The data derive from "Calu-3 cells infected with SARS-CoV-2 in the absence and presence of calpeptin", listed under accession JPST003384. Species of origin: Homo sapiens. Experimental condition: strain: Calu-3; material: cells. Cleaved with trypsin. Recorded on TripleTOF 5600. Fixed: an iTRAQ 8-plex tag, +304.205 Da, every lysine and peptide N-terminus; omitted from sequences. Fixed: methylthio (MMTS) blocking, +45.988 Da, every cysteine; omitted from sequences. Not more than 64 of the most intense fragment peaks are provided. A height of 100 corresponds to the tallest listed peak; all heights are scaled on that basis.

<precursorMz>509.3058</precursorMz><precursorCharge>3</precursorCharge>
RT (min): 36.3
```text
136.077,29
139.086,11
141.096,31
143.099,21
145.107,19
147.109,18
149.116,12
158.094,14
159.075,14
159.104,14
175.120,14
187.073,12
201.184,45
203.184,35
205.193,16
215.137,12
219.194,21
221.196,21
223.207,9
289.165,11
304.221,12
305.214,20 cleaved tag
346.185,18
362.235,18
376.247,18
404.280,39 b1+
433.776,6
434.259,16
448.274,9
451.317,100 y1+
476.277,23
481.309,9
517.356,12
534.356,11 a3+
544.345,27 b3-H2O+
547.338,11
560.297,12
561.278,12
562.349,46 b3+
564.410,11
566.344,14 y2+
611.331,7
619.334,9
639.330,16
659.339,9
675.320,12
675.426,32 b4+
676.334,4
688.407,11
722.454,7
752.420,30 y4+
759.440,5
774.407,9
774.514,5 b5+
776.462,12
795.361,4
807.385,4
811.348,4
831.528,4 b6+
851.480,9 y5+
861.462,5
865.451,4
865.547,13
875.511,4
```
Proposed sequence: VGTLVGEDK
P(correct): 99%
Molecular formula: C53[13C]14H116N16[15N]2O21
Calculated mass: 1524.8973 Da
Error: -1.1 ppm
Matched intensity: 32%
Neutral mass: 1524.896 Da
Stretches of unproven order: G2-T3